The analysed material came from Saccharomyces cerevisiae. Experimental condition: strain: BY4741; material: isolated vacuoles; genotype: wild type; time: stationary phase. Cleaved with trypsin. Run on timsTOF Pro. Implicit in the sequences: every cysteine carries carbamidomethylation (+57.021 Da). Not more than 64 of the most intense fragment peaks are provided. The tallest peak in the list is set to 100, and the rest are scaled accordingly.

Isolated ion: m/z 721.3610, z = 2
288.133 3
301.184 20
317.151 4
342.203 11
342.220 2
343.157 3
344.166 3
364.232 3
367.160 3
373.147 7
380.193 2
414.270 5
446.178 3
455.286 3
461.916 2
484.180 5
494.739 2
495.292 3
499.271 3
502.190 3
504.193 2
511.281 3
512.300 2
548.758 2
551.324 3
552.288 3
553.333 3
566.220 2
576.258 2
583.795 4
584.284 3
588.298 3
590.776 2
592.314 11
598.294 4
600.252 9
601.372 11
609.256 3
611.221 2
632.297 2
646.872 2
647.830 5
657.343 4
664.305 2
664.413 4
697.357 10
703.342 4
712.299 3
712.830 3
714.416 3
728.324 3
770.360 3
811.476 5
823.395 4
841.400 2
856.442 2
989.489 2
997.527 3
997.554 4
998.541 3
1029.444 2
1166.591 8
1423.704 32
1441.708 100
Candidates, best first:
1. EEWGEFLHLPGK (very high, 99%)
Modified residues: none
Calculated monoisotopic mass: 1440.7038 Da
Mass error: +2.6 ppm
Protein match: Vacuolar protein sorting-associated protein 1 (VPS1, P21576)
Protein positions: 120-131
Organism: Saccharomyces cerevisiae
Order not fixed by the main ion series: P10-K12
Fragment assignments: y3 301.184 | int LHL 364.232 | int EWG 373.147 | y4 414.270 | b4-H2O 484.180 | y9^2 499.271 | b4 502.190 | y5 551.324 | y10-NH3^2 583.795 | y10^2 592.314 | y11-H2O^2 647.830 | y6 664.413 | parent-NH3^2 712.830 | y7 811.476 | y9 997.554 | y10-NH3 1166.591 | parent 1441.708